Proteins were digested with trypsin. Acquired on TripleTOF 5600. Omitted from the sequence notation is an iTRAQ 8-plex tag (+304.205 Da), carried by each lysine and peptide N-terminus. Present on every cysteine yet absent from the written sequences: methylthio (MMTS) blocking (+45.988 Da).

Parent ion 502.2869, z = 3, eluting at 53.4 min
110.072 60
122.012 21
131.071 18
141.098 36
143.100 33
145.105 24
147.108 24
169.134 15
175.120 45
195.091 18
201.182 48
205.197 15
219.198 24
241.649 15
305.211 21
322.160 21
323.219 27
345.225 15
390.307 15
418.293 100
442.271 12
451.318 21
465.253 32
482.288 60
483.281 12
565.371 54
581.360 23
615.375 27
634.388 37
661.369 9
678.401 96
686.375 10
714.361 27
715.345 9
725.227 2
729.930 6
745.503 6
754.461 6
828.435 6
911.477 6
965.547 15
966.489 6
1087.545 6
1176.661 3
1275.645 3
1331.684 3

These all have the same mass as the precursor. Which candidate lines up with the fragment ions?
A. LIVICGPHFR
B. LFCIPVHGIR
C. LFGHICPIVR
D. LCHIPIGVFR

Option B. Matched fragment ions of the b and y series: 3 for A, 10 for B, 4 for C and 3 for D.

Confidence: 99%
Fragment ions: 418.293 b1; 678.401 y6; 110.072 imm. H; 482.288 y4; 565.371 b2; 175.120 y1; 465.253 y4-NH3; 714.361 b3; 581.360 y5; 390.307 a1; 241.649 y4^2; 345.225 y3; 686.375 a3; 661.369 y6-NH3; 1087.545 y9